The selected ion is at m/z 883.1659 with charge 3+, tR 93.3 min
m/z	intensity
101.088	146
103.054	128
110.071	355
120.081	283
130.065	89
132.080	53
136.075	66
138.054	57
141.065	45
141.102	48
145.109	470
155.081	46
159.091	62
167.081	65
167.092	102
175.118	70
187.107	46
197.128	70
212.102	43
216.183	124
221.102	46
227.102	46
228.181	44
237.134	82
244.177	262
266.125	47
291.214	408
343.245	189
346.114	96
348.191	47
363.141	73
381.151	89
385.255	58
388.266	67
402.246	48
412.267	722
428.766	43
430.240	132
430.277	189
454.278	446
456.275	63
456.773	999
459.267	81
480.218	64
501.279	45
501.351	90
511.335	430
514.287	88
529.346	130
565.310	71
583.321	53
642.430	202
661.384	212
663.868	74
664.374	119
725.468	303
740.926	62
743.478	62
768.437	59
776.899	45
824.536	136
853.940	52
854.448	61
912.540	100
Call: (itraq4)-VVSVLTVVHQDWLN(deam)GK(itraq4)EYK(itraq4)
Posterior probability: 0.98
PTMs: an iTRAQ 4-plex tag on the N-terminus, deamidation on N14, an iTRAQ 4-plex tag on K16 and an iTRAQ 4-plex tag on K19 | Formula: C114[13C]9H195N28[15N]3O33 | Theoretical neutral mass: 2646.4747 Da | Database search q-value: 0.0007 | From protein: Immunoglobulin heavy constant gamma 2 (IGHG2, P01859) | Position in protein: 181-199 | Observed mass: 2646.476 Da
Annotation: y1 = 291.21; y2 = 454.28; y3 = 583.32; y5 = 912.54; y5²⁺ = 456.77; y6²⁺ = 514.29; y8²⁺ = 663.87; y11²⁺ = 853.94; b1 = 244.18; b2 = 343.25; b3 = 430.28; b4 = 529.35; b5 = 642.43; b6 = 743.48; b11²⁺ = 661.38; y3-H2O = 565.31; y10-NH3²⁺ = 776.90; b3-H2O = 412.27; b4-H2O = 511.34; b6-H2O = 725.47; b7-H2O = 824.54; a1 = 216.18; a4 = 501.35; int VS = 187.11; int VH = 237.13; int HQ = 266.13; int HQD = 381.15; int K(itraq4)E = 402.25; int GK(itraq4)E = 459.27; int VHQD = 480.22; H immonium = 110.07; Y immonium = 136.08; W immonium = 159.09; intact tag = 145.11; y8²⁺+i = 664.37; y11²⁺+i = 854.45

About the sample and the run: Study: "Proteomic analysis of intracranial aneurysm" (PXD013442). The sample material stems from Homo sapiens. Sample details: material: brain vessel tissue; groups in itraq mix: control and three intracranial aneurysm subgroups (pooled). Cleavage enzyme: trypsin. MS/MS on LTQ Orbitrap, fragmentation by HCD.